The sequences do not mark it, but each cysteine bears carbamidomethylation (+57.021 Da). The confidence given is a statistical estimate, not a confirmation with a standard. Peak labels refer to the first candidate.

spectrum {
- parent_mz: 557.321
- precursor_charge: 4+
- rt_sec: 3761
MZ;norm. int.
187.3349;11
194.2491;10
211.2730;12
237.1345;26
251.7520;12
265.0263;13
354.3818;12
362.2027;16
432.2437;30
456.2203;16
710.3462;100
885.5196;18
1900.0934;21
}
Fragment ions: {"237.1345": "b2", "362.2027": "y4", "710.3462": "y8"}
Likeliest peptide: VHIQVGTLSKAIGVLGGYAAGSK
Estimated probability: 0.60
Observed mass: 2225.255 Da

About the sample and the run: Sample conditions: organism: Bacillus sp. Proteins were proteolysed with trypsin.